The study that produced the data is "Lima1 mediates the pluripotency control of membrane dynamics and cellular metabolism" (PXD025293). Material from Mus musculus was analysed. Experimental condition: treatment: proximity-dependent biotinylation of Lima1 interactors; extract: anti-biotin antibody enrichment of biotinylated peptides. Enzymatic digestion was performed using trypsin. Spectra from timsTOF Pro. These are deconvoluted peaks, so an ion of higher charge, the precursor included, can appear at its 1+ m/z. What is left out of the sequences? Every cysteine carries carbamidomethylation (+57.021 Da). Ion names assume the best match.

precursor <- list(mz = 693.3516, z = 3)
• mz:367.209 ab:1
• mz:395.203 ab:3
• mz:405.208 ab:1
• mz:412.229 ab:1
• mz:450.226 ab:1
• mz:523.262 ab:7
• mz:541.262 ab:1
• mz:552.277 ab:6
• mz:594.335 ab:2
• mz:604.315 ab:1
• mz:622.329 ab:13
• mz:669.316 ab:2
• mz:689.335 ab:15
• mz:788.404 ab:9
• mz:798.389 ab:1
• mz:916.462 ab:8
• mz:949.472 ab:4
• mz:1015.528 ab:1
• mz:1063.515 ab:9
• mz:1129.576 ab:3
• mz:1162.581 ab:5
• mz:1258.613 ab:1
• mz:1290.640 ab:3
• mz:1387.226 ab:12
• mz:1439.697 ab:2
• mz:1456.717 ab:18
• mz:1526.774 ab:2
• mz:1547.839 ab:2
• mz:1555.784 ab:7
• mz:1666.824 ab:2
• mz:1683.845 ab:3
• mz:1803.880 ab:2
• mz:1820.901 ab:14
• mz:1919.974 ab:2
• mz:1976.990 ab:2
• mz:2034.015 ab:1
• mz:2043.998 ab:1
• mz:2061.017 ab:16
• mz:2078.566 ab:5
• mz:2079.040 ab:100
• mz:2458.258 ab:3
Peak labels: 405.208 is y3+ | 552.277 is y4+ | 689.335 is y5+ | 788.404 is y6+ | 916.462 is y7+ | 1015.528 is y8+ | 1129.576 is y9+ | 1258.613 is y10+ | 1456.717 is y12+ | 1555.784 is y13+ | 1683.845 is y14+ | 1820.901 is y15+ | 1919.974 is y16+ | 1976.990 is y17+ | 395.203 is b4+ | 523.262 is b5+ | 622.329 is b6+ | 949.472 is b9+ | 1063.515 is b10+ | 1162.581 is b11+ | 1290.640 is b12+ | 1526.774 is b14+ | 450.226 is y7-NH3++ | 1439.697 is y12-NH3+ | 1666.824 is y14-NH3+ | 1803.880 is y15-NH3+ | 604.315 is b6-H2O+ | 367.209 is a4+ | 594.335 is a6+ | 541.262 is int(PTENV) | 669.316 is int(PTENVQ)
Proposed sequence: TGVHQVPTENVQVHFTER
Certainty: very strong, 99%
Modifications: none
Elemental formula: C90H140N28O29
Monoisotopic mass: 2077.0341 Da
Mass error: -0.5 ppm
Bonds covered: 14 of 17
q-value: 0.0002
From protein: Calcyclin-binding protein (Cacybp, Q9CXW3)
Specificity: one end was not made by the enzyme
Stretches of unproven order: P7-T8, T16-R18